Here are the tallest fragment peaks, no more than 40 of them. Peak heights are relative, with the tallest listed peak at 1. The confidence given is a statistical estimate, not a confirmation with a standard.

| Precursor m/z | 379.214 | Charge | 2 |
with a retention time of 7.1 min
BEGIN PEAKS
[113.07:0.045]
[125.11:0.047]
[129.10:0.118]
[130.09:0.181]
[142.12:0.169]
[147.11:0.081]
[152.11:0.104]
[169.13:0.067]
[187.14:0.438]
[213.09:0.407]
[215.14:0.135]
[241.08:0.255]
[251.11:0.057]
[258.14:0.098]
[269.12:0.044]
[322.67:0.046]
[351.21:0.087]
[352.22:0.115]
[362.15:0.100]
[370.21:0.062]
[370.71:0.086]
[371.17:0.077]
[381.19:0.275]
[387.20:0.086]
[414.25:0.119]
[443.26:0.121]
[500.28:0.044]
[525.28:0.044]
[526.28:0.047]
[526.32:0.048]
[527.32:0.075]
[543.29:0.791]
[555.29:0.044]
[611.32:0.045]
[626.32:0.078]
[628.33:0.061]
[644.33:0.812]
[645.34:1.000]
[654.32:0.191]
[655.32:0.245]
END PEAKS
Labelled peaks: 258.14 -> y3, 414.25 -> y4, 543.29 -> y5, 644.33 -> y6, 322.67 -> y6 2+, 215.14 -> b2, 500.28 -> b4, 525.28 -> y5-H2O, 626.32 -> y6-H2O, 187.14 -> a2, 370.21 -> prec-H2O 2+, 387.20 -> int TER
Interpretation: LTERPAA
Chance of being right: 95%
Competing matches: nothing close
Chemical formula: C32H56N10O11; Calculated mass: 756.4130 Da; Bonds covered: 4 of 6; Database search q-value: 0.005; From protein: Periplasmic chaperone Spy (spy, Q8XDZ4); Organism: Escherichia coli; Specificity: one end was not made by the enzyme

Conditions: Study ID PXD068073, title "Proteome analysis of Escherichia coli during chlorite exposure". The sample is from Escherichia coli. The protease here was trypsin. Acquisition instrument: Orbitrap Astral.